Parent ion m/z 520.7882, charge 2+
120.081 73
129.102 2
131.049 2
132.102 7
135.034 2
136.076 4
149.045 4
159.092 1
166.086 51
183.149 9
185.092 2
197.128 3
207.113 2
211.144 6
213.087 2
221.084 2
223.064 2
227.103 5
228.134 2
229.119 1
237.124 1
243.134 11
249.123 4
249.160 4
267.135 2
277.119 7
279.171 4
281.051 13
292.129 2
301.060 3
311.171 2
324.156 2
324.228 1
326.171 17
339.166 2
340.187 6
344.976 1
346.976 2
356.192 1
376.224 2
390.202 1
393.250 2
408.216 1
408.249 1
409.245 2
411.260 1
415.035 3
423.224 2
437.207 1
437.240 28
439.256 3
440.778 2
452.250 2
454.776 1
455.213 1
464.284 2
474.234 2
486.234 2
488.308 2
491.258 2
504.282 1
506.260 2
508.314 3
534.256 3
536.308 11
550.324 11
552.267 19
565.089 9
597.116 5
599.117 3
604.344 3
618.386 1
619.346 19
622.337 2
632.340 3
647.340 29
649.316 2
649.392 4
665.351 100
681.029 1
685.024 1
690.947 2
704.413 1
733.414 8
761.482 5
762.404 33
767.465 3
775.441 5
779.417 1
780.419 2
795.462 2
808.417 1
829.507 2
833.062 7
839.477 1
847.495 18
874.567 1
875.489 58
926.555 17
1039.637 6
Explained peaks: 166.086 = y(1), 279.171 = y(2), 376.224 = y(3), 211.144 = b(2), 437.240 = b(4), 550.324 = b(5), 665.351 = b(6), 762.404 = b(7), 875.489 = b(8), 647.340 = b(6)-H2O, 183.149 = a(2), 409.245 = a(4), 847.495 = a(8), 185.092 = int(DP-CO), 213.087 = int(DP), 227.103 = int(PE), 229.119 = int(LD), 243.134 = int(EL), 326.171 = int(LDP), 340.187 = int(LPE), 439.256 = int(LDPL), 455.213 = int(PELD), 552.267 = int(PELDP), 120.081 = imm. F
Ranking:
1. PLPELDPLF 50%
2. IPEPIDPLF 40%
More than one sequence is compatible with the scan.
Measured neutral mass: 1039.562 Da

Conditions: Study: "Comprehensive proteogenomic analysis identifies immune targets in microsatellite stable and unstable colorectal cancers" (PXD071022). The biological material was derived from Homo sapiens. Conditions of this sample: material: primary tumor tissue (large intestine); clinical group: colorectal adenocarcinoma; extract: HLA class I peptides (W6/32 immunoprecipitation). Take into account that no protease digestion was applied to these peptides. Spectra from Orbitrap Ascend.